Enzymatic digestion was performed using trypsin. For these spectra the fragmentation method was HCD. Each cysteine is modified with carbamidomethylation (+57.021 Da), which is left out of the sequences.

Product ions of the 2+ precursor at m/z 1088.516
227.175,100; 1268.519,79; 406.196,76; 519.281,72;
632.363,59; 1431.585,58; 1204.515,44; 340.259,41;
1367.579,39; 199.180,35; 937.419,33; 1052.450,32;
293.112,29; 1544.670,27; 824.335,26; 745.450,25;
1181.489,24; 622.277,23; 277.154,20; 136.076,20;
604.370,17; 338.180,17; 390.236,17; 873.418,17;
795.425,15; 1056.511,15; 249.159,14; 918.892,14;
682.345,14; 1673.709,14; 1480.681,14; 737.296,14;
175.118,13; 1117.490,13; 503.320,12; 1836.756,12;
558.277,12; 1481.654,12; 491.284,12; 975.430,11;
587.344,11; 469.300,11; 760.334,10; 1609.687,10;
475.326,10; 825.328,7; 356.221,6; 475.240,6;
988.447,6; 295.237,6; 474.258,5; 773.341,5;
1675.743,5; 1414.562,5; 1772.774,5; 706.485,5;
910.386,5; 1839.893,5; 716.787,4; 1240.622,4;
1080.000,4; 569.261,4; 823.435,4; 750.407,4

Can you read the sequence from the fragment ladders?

Neutral mass 2175.017 Da (precursor m/z 1088.516, 2+).

In the y series, reading runs from the C-terminus and begins at water plus a proton (19.018):
y1 175.118: +156.100 = R
y2 338.180: +163.062 = Y
y3 475.240: +137.060 = H
y4 622.277: +147.037 = M(+15.99)
y5 737.296: +115.019 = D
y6 824.335: +87.039 = S
y7 937.419: +113.084 = L/I
y8 1052.450: +115.031 = D
y9 1181.489: +129.039 = E
y10 1268.519: +87.030 = S
y11 1431.585: +163.066 = Y
y12 1544.670: +113.085 = L/I
y13 1673.709: +129.039 = E
y14 1836.756: +163.047 = Y
Beyond the last y ion, up to the whole peptide (MH+): 339.27 = a gap (residues unknown)

b ladder, starting at 1.007 for a proton, read from the N-terminus:
b2 227.175: +226.168 = a mass that would fit L/I + L/I
b3 340.259: +113.084 = L/I
b4 503.320: +163.061 = Y
b5 632.363: +129.043 = E
b6 745.450: +113.087 = L/I

Putting the steps together: (226.168 Da)LYELYSEDLSDM[+15.9949]HYR. This is not a full sequence. L stands for leucine or isoleucine, which have the same mass.

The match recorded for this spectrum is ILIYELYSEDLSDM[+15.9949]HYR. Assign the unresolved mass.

IL accounts for the 226.168 gap (calc. 226.168).
The peptide's calculated mass is 2175.019 Da.

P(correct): 0.99
What each peak is:
175.118  y1
338.180  y2
475.240  y3
622.277  y4
737.296  y5
824.335  y6
937.419  y7
1052.450  y8
1181.489  y9
1268.519  y10
1431.585  y11
1544.670  y12
1673.709  y13
1836.756  y14
918.892  y14 2+
975.430  y15 2+
227.175  b2
340.259  b3
503.320  b4
632.363  b5
745.450  b6
558.277  y4-CH4SO
760.334  y6-CH4SO
873.418  y7-CH4SO
988.447  y8-CH4SO
1117.490  y9-CH4SO
1204.515  y10-CH4SO
1367.579  y11-CH4SO
1414.562  y11-NH3
1772.774  y14-CH4SO
910.386  y14-NH3 2+
199.180  a2
475.326  a4
604.370  a5
1056.511  parent-CH4SO 2+
1080.000  parent-NH3 2+
249.159  IY-CO internal
277.154  IY internal
293.112  YE internal
390.236  LIY internal
406.196  IYE internal
519.281  LIYE internal
569.261  YELY internal
136.076  imm Y